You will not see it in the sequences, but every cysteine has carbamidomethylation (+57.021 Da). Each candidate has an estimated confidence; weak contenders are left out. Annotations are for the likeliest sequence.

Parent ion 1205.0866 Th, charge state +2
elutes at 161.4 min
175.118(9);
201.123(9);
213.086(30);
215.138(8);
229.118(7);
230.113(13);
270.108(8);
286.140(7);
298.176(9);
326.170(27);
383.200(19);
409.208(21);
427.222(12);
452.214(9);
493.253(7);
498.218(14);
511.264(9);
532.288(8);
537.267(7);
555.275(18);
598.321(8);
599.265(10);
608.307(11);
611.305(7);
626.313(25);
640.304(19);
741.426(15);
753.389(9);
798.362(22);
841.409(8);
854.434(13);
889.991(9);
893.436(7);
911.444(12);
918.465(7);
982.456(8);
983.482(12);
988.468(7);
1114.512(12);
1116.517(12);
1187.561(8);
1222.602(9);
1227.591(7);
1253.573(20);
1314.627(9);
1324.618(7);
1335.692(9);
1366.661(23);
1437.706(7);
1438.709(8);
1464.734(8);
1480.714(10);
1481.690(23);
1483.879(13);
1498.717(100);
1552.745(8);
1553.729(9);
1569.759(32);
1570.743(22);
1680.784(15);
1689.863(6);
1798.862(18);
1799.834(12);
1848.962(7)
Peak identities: 383.200: y3, 511.264: y4, 640.304: y5, 753.389: y6, 854.434: y7, 983.482: y8, 1114.512: y9, 1227.591: y10, 1314.627: y11, 1498.717: y13, 1569.759: y14, 1798.862: y16, 286.140: b3, 498.218: b5, 611.305: b6, 911.444: b9, 229.118: y2-NH3, 493.253: y4-H2O, 1480.714: y13-H2O, 1481.690: y13-NH3, 1552.745: y14-NH3, 1680.784: y15-NH3, 893.436: b9-H2O, 201.123: internal-SL, 213.086: internal-PD, 215.138: internal-LT, 230.113: internal-TQ, 326.170: internal-DIP, 555.275: internal-PDLTQ, 626.313: internal-PDLTQA
Top candidate: GDIPDLTQAPSSLMETLEQHLN
Estimated confidence: 99%
Other candidates: nothing close
Chemical formula: C102H165N27O38S
Intensity explained: 58%
Bond coverage: 14 of 21
Protein: Clathrin coat assembly protein AP180 (Snap91, Q61548)

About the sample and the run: Species of origin: Mus musculus. Recorded for this sample: genotype: wild type. Proteolysis was carried out with trypsin. Acquired on Q Exactive Plus with HCD.